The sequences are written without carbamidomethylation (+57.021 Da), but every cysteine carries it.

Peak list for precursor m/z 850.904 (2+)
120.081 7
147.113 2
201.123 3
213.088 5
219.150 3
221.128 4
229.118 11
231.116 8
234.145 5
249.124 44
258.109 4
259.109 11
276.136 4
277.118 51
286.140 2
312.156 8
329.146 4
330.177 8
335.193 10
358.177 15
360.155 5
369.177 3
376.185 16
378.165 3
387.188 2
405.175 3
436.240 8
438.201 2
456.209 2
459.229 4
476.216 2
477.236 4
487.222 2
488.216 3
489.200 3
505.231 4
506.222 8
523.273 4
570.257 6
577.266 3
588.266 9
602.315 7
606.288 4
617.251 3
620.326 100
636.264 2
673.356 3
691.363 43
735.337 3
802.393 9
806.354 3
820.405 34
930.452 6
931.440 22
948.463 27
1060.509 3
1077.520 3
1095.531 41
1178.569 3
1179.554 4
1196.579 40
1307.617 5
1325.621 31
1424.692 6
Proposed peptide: EFVETFQEAPSTTSK, almost certain
Modifications: none | Calculated monoisotopic mass: 1699.7941 Da | Intensity explained: 89% | Cleavages seen: 13 of 14 | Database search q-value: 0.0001 | From protein: U2 snRNP-associated SURP motif-containing protein isoform X1 (LOC113501834, A0A7E5WES7) | Precursor neutral mass: 1699.793 Da | Stretches of unproven order: E1-F2
Peak annotations:
120.081 7 Imm-F
147.113 2 y1
201.123 3 internal-VE-CO
213.088 5 unassigned
219.150 3 unassigned
221.128 4 unassigned
229.118 11 internal-VE
231.116 8 unassigned
234.145 5 y2
249.124 44 a2
258.109 4 internal-QE
259.109 11 b2-H2O
276.136 4 internal-FQ
277.118 51 b2
286.140 2 internal-PST
312.156 8 unassigned
329.146 4 internal-QEA
330.177 8 unassigned
335.193 10 y3
358.177 15 b3-H2O
360.155 5 internal-ETF-H2O
369.177 3 unassigned
376.185 16 b3
378.165 3 internal-ETF
387.188 2 internal-PSTT
405.175 3 internal-FQE
436.240 8 y4
438.201 2 unassigned
456.209 2 unassigned
459.229 4 unassigned
476.216 2 internal-FQEA
477.236 4 a4
487.222 2 b4-H2O
488.216 3 unassigned
489.200 3 unassigned
505.231 4 b4
506.222 8 internal-ETFQ
523.273 4 y5
570.257 6 unassigned
577.266 3 unassigned
588.266 9 b5-H2O
602.315 7 y6-H2O
606.288 4 unassigned
617.251 3 unassigned
620.326 100 y6
636.264 2 unassigned
673.356 3 y7-H2O
691.363 43 y7
735.337 3 b6-H2O
802.393 9 y8-H2O
806.354 3 unassigned
820.405 34 y8
930.452 6 y9-H2O
931.440 22 y9-NH3
948.463 27 y9
1060.509 3 unassigned
1077.520 3 y10-H2O
1095.531 41 y10
1178.569 3 y11-H2O
1179.554 4 y11-NH3
1196.579 40 y11
1307.617 5 y12-H2O
1325.621 31 y12
1424.692 6 y13

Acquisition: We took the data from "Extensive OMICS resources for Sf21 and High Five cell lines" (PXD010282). Species in the dataset: Spodoptera frugiperda and Trichoplusia ni. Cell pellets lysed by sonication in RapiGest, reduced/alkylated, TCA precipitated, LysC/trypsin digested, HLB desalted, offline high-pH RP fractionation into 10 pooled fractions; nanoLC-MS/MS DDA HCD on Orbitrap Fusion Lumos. Experimental condition: strain: High Five; material: cells; extract: tryptic peptides, high pH reversed-phase prefractionated; method: MaxQuant Andromeda peak list, HCD FTMS. Proteins were cut into peptides with trypsin. The peak lists were processed by MaxQuant, which moves fragments of known charge to their 1+ m/z.